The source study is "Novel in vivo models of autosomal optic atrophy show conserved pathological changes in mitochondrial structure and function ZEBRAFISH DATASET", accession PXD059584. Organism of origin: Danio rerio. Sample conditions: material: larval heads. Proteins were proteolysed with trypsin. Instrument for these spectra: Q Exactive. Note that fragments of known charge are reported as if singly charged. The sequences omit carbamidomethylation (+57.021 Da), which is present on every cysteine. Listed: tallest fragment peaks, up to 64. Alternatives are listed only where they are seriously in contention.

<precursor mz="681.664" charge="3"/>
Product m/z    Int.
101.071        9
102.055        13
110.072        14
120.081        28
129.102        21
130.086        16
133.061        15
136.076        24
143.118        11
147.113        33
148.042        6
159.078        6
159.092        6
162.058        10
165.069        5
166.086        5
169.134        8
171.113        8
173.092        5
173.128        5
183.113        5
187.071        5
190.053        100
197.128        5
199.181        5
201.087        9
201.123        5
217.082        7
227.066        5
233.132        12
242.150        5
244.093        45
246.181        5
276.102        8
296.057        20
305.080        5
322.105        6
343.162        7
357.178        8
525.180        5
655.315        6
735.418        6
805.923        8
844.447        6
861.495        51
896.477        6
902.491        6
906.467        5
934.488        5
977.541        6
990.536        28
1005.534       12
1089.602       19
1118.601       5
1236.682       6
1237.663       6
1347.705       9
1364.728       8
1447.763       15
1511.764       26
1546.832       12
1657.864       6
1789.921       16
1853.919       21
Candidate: (ac)-M(ox)DQVM(ox)QFVEPSRQFVK (confident)
PTMs: acetylation on the N-terminus, oxidation on M1 and oxidation on M5 | Molecular formula: C89H139N23O28S2 | Matched intensity: 64% | Bonds covered: 12 of 15 | Order taken from the database: P10-Q13
What each peak is:
b1+ 190.05
y7+ 861.50
internal DQ 244.09
y1+ 147.11
Imm-F 120.08
y8+ 990.54
y12+ 1511.76
y1-H2O+ 129.10
y15+ 1853.92
y9+ 1089.60
y15-CH4SO+ 1789.92
y1-NH3+ 130.09
y12-CH4SO+ 1447.76
Imm-E 102.06
y13-CH4SO+ 1546.83
a1+ 162.06
y11-NH3+ 1347.71
Imm-Q 101.07
y13++ 805.92
internal M(ox)Q 276.10
y11+ 1364.73
internal DQV 343.16
y10+ 1236.68
y2+ 246.18
y3++ 197.13
b2+ 305.08